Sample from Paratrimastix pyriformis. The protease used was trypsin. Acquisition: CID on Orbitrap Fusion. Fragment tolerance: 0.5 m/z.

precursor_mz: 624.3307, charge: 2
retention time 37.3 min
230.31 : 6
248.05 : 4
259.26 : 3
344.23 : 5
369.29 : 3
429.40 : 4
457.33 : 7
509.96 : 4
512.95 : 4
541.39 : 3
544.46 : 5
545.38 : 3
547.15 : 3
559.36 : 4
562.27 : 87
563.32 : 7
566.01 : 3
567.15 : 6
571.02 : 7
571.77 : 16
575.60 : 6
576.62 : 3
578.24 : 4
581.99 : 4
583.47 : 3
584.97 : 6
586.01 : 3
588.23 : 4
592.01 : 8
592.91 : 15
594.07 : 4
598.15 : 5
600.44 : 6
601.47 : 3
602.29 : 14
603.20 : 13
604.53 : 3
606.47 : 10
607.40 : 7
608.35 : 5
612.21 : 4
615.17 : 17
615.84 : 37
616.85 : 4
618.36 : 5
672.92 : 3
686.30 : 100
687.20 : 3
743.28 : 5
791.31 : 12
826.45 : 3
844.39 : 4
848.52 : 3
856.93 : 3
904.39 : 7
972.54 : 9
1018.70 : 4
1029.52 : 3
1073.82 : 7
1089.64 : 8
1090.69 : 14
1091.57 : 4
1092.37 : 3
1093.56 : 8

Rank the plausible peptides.
[TMT6plex]-NINDGTQTR
Confidence in the match: high

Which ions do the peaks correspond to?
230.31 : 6 [?]
248.05 : 4 [?]
259.26 : 3 [?]
344.23 : 5 [b1]
369.29 : 3 [?]
429.40 : 4 [a2]
457.33 : 7 [b2]
509.96 : 4 [?]
512.95 : 4 [?]
541.39 : 3 [?]
544.46 : 5 [?]
545.38 : 3 [?]
547.15 : 3 [?]
559.36 : 4 [?]
562.27 : 87 [y5]
563.32 : 7 [y5+i]
566.01 : 3 [?]
567.15 : 6 [?]
571.02 : 7 [?]
571.77 : 16 [?]
575.60 : 6 [?]
576.62 : 3 [?]
578.24 : 4 [?]
581.99 : 4 [?]
583.47 : 3 [?]
584.97 : 6 [?]
586.01 : 3 [?]
588.23 : 4 [?]
592.01 : 8 [?]
592.91 : 15 [?]
594.07 : 4 [?]
598.15 : 5 [?]
600.44 : 6 [?]
601.47 : 3 [?]
602.29 : 14 [?]
603.20 : 13 [?]
604.53 : 3 [?]
606.47 : 10 [?]
607.40 : 7 [?]
608.35 : 5 [?]
612.21 : 4 [?]
615.17 : 17 [parent-H2O(2+)]
615.84 : 37 [?]
616.85 : 4 [?]
618.36 : 5 [?]
672.92 : 3 [?]
686.30 : 100 [b4]
687.20 : 3 [b4+i]
743.28 : 5 [b5]
791.31 : 12 [y7]
826.45 : 3 [b6-H2O]
844.39 : 4 [b6]
848.52 : 3 [?]
856.93 : 3 [?]
904.39 : 7 [y8]
972.54 : 9 [b7]
1018.70 : 4 [?]
1029.52 : 3 [?]
1073.82 : 7 [?]
1089.64 : 8 [?]
1090.69 : 14 [?]
1091.57 : 4 [?]
1092.37 : 3 [?]
1093.56 : 8 [?]

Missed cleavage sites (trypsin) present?
No, none.